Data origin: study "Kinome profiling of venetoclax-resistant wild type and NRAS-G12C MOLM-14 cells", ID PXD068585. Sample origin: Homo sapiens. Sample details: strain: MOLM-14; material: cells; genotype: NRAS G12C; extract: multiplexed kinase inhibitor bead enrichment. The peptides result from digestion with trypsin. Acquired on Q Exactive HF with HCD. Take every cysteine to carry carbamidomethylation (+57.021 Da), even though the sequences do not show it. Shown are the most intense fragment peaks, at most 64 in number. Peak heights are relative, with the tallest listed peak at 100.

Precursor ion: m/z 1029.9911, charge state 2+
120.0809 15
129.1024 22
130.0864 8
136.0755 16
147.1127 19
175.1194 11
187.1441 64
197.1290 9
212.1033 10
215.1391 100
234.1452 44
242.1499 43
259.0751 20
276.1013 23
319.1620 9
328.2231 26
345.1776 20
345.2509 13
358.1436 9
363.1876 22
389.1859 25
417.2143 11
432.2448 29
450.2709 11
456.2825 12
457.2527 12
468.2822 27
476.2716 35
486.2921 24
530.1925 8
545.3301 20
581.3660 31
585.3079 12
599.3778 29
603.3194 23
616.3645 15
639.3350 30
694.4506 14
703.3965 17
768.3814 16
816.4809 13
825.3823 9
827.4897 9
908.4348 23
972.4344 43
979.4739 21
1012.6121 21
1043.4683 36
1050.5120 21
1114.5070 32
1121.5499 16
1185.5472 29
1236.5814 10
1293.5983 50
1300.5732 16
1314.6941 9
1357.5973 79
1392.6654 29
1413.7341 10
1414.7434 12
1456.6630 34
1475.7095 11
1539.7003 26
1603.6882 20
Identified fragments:
  129.1024 y1-H2O
  130.0864 y1-NH3
  136.0755 Y immonium
  147.1127 y1
  187.1441 a2
  197.1290 b2-H2O
  215.1391 b2
  234.1452 y2
  242.1499 LQ internal
  276.1013 QM[+15.9949] internal
  328.2231 b3
  345.1776 y3-H2O
  363.1876 y3
  389.1859 LQM[+15.9949] internal
  456.2825 b4
  476.2716 y4
  585.3079 b5-H2O
  603.3194 b5
  639.3350 y5
  768.3814 y6
  908.4348 y8-CH4SO
  972.4344 y8
  979.4739 y18++
  1043.4683 y9
  1050.5120 y10-CH4SO
  1114.5070 y10
  1121.5499 y11-CH4SO
  1185.5472 y11
  1236.5814 y12-CH4SO
  1293.5983 y13-CH4SO
  1300.5732 y12
  1357.5973 y13
  1392.6654 y14-CH4SO
  1456.6630 y14
  1539.7003 y15-CH4SO
  1603.6882 y15
Candidate: TLLQM[+15.9949]VGDAAAGM[+15.9949]EYLESK, very strong
PTMs: oxidation on M5 and oxidation on M13
Molecular formula: C87H143N21O32S2
Cleavages seen: 17 of 18
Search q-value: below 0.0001
From protein: Tyrosine-protein kinase Fes/Fps (FES, P07332)
Protein's organism: Homo sapiens
Measured neutral mass: 2057.968 Da